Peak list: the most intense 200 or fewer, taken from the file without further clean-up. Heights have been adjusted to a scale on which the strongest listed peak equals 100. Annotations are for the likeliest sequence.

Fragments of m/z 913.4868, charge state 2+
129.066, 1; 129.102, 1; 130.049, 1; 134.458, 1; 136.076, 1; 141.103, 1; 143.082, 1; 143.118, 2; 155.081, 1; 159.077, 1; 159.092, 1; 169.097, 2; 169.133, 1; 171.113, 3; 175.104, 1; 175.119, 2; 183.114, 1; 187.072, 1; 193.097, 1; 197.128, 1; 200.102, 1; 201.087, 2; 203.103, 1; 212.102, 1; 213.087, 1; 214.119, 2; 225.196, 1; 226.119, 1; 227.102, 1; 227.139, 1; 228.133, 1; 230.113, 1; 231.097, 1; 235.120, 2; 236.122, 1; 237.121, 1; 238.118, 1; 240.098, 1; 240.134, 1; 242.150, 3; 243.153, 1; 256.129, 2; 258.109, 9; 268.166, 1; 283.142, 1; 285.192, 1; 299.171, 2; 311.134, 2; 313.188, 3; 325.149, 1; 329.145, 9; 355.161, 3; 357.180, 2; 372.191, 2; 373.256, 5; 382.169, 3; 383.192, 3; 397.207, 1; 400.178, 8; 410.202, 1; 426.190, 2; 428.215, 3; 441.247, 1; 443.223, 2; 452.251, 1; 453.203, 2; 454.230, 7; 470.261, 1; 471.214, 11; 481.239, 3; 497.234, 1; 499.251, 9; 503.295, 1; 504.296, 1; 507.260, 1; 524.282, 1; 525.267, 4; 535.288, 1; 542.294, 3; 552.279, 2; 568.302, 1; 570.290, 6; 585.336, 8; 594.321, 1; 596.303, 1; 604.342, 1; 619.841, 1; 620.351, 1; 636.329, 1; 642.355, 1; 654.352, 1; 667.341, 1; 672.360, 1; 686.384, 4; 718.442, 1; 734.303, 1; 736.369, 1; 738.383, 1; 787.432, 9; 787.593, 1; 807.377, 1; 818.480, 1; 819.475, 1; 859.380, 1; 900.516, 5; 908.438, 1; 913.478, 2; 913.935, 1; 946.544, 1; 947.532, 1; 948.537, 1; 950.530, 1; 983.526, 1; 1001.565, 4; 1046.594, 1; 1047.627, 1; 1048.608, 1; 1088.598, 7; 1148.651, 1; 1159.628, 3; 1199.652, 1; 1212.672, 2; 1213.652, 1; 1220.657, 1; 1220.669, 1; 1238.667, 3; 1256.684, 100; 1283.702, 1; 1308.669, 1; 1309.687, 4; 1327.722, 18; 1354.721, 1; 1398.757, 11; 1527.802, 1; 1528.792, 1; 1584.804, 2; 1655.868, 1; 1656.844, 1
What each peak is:
175.119: y1 +R
373.256: y3 +VV
585.336: y5 +PD
686.384: y6 +T
787.432: y7 +T
900.516: y8 +I
1001.565: y9 +T
1088.598: y10 +S
1159.628: y11 +A
1256.684: y12 +P
1327.722: y13 +A
1398.757: y14 +A
1527.802: y15 +E
1655.868: y17 +AG
171.113: b2 +AV
242.150: b3 +A
299.171: b4 +G
428.215: b5 +E
499.251: b6 +A
570.290: b7 +A
667.341: b8 +P
738.383: b9 +A
1238.667: y12-H2O
619.841: y12-H2O^2
410.202: b5-H2O
481.239: b6-H2O
552.279: b7-H2O
143.118: a2
542.294: a7
129.066: internal AG
141.103: internal AP-CO
143.082: internal AA
159.077: internal AS
169.097: internal AP
187.072: internal GE
201.087: internal EA
203.103: internal TT
213.087: internal PD
228.133: internal VAG
238.118: internal PAS-H2O
240.098: internal AGE-H2O
240.134: internal AAP
256.129: internal PAS
258.109: internal AGE
329.145: internal AGEA
470.261: internal PASTI
243.153: b3 13C
Potential peptides:
1. AVAGEAAPASTITTPDVVR (confident, 99%)
Calculated monoisotopic mass: 1824.9581 Da; Intensity explained: 71%; Bonds covered: 15 of 18; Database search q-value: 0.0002

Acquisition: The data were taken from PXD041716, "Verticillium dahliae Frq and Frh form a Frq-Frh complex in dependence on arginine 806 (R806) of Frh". Sample source (organism): Verticillium dahliae JR2. Recorded for this sample: strain: JR2; material: mycelium; medium: simulated xylem medium; time: 2 days; extract: GFP pull-down eluate. The digest was prepared with trypsin. Which instrument? Q Exactive HF. Fragments with a clear isotope pattern were recalculated as singly charged ions.